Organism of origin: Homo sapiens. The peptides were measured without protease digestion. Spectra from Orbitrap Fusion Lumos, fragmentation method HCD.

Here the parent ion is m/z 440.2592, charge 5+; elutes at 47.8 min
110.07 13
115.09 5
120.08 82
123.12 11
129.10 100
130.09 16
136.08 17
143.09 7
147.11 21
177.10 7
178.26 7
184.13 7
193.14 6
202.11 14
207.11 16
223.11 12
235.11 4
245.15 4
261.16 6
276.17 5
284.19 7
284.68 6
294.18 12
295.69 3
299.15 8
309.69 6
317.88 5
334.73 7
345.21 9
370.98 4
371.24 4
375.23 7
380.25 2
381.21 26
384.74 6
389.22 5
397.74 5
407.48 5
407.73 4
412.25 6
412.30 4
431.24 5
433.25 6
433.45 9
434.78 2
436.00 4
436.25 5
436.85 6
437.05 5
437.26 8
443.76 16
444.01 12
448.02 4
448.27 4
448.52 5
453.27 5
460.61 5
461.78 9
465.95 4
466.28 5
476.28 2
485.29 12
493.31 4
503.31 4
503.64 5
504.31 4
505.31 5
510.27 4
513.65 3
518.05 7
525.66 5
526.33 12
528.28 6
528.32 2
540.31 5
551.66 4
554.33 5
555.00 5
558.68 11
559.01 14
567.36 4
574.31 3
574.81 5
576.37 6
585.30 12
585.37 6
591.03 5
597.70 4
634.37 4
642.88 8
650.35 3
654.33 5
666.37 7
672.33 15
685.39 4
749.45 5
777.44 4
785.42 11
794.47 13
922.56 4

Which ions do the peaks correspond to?
- 147.11: y(1) +K
- 294.18: y(2) +F
- 381.21: y(3) +S
- 528.28: y(4) +F
- 585.30: y(5) +G
- 672.33: y(6) +S
- 785.42: y(7) +L
- 574.31: y(10)²⁺ +SFK
- 129.10: b(2)²⁺ +KK
- 794.47: b(6)
- 397.74: b(6)²⁺
- 922.56: b(7) +K
- 461.78: b(7)²⁺
- 642.88: b(10)²⁺ +KSF
- 130.09: y(1)-NH3
- 276.17: y(2)-H2O
- 510.27: y(4)-H2O
- 654.33: y(6)-H2O
- 777.44: b(6)-NH3
- 389.22: b(6)-NH3²⁺
- 453.27: b(7)-NH3²⁺
- 634.37: b(10)-NH3²⁺
- 436.85: precursor-NH3⁵⁺
- 207.11: internal FS-CO
- 235.11: internal FS
- 476.28: internal SFKL
- 120.08: F immonium
- 437.05: precursor-NH3⁵⁺+i
- 437.26: precursor-NH3⁵⁺+2i

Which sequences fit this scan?
KKRFSFKKSFKLSGFSFK [99%]